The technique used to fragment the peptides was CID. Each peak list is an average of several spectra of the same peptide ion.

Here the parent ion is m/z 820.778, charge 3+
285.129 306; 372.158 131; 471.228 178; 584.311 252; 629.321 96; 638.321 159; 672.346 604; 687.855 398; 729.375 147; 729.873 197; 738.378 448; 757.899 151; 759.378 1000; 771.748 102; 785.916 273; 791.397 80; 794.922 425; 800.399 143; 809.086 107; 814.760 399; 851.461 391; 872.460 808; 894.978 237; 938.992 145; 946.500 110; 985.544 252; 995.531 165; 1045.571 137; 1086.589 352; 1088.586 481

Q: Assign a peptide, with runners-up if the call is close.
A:
1. FHSVISFKPTMVTILSPEVAEK (prob. 99%)

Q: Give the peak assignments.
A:
285.129	b2
372.158	b3
471.228	b4
584.311	b5
629.321	b11-H2O^2+
638.321	b11^2+
672.346	y6
687.855	b12^2+
729.375	b13-H2O^2+
729.873	b13-H2O^2+ 13C
738.378	b13^2+
757.899	y14^2+
759.378	y7
771.748	y21^3+
785.916	b14-H2O^2+
794.922	b14^2+
800.399	b7-H2O
814.760	precursor-H2O^3+
851.461	b15^2+
872.460	y8
894.978	b16^2+
938.992	y17^2+
946.500	b8
985.544	y9
995.531	y18^2+
1086.589	y10
1088.586	y20^2+